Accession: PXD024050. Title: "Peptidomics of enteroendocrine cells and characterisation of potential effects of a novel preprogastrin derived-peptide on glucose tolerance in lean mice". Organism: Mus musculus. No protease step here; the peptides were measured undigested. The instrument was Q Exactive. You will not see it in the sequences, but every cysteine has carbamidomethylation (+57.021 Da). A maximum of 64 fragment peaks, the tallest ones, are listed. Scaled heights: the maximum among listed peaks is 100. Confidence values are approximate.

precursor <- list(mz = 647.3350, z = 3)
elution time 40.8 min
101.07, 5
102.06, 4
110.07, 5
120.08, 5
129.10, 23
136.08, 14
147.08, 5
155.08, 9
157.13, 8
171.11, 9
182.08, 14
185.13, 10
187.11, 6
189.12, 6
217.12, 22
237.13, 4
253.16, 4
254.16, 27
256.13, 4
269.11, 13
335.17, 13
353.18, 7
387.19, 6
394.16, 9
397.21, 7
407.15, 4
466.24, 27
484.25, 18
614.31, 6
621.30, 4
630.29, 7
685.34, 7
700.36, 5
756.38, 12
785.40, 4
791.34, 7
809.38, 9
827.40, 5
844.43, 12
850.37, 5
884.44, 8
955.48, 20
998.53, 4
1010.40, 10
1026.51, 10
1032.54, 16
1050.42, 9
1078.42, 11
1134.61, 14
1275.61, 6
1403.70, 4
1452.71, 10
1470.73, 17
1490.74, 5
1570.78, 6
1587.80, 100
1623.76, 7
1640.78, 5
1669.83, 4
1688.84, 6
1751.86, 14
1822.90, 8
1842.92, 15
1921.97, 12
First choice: PGPTPSGTNVGSSGRSPSKAV
Estimated confidence: 99%
Could also be: none
Modifications: none
Molecular formula: C80H134N26O30
Mass error: +3.7 ppm
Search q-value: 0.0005
From protein: Protein transport protein Sec61 subunit beta (Sec61b, Q9CQS8)
Location: 2-22
Protein's organism: Mus musculus
Annotation:
ion	m/z
b2	155.08
y2-H2O	171.11
y2	189.12
GPT internal	256.13
b4-H2O	335.17
b4	353.18
y17-H2O²⁺	785.40
b9	809.38
y19-H2O²⁺	884.44
y11	1032.54
y16	1490.74
y17-NH3	1570.78
y17	1587.80
b18	1623.76
y18	1688.84
b19	1751.86
b20	1822.90
y20	1842.92